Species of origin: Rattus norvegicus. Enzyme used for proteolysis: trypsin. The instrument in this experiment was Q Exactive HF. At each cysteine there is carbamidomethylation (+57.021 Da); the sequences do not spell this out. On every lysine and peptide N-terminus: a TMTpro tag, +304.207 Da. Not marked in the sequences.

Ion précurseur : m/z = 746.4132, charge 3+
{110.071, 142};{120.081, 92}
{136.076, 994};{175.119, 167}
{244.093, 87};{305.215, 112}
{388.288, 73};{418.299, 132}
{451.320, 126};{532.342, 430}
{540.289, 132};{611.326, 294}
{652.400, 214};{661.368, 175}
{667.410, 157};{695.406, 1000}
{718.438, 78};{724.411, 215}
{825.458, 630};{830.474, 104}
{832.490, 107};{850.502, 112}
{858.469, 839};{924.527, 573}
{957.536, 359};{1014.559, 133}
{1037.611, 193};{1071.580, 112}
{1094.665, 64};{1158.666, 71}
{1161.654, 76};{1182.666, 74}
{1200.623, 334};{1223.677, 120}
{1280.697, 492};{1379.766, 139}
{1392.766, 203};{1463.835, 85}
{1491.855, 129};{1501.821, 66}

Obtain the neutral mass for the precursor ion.
2236.218 Da [(m/z − 1.00728) × 3].

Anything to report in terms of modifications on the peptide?
Negative.

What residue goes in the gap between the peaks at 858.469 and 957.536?
Peak-to-peak difference 99.067; matches valine (V), residue mass 99.068.

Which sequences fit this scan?
LNYYVGGEIVTIAHLDR
Est. probability: 99%

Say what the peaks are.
{"b3": 695.406, "imm. Y": 136.076, "b4": 858.469, "y7": 825.458, "y8": 924.527, "y12": 1280.697, "b2": 532.342, "b5": 957.536, "b8": 1200.623, "y5": 611.326, "y6": 724.411, "y9": 1037.611, "y1": 175.119, "a3": 667.410, "imm. H": 110.071, "y13": 1379.766, "b6": 1014.559, "b1": 418.299, "y4": 540.289, "y11": 1223.677, "b7": 1071.580, "cleaved tag": 305.215, "a4": 830.474, "GGE internal": 244.093}

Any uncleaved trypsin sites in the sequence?
None.

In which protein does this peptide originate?
Coatomer subunit beta' (Copb2, O35142), residues 543 to 559.

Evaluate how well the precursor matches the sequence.
The calculated m/z equals 746.4132; accordingly, the error equals +0.1 ppm.